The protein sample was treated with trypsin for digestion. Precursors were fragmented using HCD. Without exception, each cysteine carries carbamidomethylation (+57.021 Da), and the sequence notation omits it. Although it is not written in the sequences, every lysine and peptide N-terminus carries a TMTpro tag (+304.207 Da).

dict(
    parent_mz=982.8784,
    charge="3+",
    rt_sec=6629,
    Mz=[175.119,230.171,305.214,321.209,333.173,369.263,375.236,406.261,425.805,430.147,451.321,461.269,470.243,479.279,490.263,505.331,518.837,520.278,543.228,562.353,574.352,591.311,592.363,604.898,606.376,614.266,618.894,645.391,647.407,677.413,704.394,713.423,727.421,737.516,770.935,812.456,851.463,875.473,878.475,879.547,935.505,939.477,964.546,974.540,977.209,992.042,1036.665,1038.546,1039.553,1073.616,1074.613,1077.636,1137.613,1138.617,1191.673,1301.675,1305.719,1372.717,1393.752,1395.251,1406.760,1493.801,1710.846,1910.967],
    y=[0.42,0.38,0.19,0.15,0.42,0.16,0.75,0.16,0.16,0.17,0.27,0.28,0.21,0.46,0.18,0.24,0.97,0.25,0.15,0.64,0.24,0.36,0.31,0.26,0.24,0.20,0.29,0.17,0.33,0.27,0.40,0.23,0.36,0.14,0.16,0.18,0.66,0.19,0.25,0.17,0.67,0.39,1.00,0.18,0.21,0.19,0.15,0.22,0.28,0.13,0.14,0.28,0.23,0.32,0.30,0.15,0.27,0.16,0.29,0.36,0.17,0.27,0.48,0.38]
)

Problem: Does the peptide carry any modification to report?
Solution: Nope.

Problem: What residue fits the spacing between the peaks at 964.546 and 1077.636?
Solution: A residue mass of 113.084, that of leucine or isoleucine (L/I), matches the observed gap of 113.090.

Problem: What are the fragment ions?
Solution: 175.119: y1, 375.236: y3, 490.263: y4, 591.311: y5, 704.394: y6, 851.463: y7, 964.546: y8, 1077.636: y9, 1191.673: y10, 1305.719: y11, 1406.760: y12, 1493.801: y13, 1710.846: y15, 1910.967: y17, 737.516: b1, 369.263: b1++, 425.805: b2++, 1036.665: b4, 518.837: b4++, 562.353: b5++, 618.894: b6++, 647.407: b7++, 727.421: b8++, 770.935: b9++, 878.475: b11++, 935.505: b12++, 992.042: b13++, 812.456: b10-H2O++, 977.209: parent-NH3+++, 305.214: tag ion

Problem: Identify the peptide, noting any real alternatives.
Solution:
#1 KIADSIGCSTNNILFLTDVTR (0.99)